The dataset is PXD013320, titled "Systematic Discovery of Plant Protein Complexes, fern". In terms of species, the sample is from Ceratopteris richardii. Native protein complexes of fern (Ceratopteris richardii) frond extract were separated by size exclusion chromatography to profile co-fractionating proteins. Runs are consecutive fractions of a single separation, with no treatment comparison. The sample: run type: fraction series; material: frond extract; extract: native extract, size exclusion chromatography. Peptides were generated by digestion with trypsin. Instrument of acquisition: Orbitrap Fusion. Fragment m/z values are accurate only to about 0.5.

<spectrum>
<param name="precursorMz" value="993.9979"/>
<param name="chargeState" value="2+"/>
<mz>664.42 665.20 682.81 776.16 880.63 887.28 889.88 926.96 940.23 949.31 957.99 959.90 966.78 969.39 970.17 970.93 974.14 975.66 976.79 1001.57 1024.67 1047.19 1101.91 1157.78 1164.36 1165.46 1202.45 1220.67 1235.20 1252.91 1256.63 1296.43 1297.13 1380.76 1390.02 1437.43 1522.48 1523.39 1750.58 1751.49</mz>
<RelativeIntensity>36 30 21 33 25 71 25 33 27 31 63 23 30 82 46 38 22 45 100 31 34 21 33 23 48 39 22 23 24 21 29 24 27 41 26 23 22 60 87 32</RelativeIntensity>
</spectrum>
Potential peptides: {"HVAENSNAYNPVLLSSGSK": "highly likely, 90%"}
Precursor mass error: +0.3 ppm
Explained intensity: 28%
Backbone bonds with an ion: 8 of 18
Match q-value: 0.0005
Organism: Ceratopteris richardii
Observed mass: 1985.981 Da
Order not fixed by the main ion series: H1-V2, A3-E4, N5-N7, P11-V12, S15-K19
Labelled peaks: y15++ 776.16, y9 887.28, y10 1001.57, y11 1164.36, y11 iso1 1165.46, y12 1235.20, b12 1296.43, b14 1522.48, y17 1750.58, y17 iso1 1751.49